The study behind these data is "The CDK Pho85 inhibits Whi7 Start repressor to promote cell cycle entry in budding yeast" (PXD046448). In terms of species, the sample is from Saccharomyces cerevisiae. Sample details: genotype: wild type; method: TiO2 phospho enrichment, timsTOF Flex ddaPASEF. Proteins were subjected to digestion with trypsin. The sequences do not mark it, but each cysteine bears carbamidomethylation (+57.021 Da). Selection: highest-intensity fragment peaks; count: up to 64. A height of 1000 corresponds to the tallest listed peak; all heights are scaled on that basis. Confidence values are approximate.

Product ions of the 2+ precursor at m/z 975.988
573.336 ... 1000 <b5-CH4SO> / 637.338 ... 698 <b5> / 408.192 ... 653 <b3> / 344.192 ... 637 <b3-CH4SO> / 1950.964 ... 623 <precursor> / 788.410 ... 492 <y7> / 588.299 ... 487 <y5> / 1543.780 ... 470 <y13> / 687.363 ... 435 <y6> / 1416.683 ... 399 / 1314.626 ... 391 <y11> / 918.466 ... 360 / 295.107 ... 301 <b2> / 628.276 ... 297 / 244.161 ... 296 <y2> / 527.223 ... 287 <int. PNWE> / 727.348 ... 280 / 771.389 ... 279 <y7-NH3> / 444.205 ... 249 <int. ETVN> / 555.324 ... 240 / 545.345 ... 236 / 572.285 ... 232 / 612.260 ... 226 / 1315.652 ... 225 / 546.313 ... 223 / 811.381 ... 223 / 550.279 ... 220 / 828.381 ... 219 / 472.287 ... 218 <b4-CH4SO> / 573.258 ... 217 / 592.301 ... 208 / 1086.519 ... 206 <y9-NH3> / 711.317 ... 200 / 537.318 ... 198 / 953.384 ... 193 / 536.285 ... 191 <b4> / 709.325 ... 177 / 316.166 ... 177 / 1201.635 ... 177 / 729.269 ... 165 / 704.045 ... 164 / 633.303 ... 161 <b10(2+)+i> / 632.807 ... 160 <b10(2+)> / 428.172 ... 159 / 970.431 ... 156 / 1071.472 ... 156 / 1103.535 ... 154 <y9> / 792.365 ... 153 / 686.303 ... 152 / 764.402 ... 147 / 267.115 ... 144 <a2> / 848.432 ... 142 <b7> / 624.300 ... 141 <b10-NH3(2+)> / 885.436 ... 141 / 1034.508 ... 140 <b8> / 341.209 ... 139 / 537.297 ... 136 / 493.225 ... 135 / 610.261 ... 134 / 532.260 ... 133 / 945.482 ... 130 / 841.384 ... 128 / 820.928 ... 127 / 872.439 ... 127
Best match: M(ox)FLKTPNWETVNETPK, 99%
Intensity explained: 54%; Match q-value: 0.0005; Organism: Saccharomyces cerevisiae; Precursor neutral mass: 1949.961 Da; Order not shown by the fragments: M1-F2, P6-N7, N12-T14, P15-K16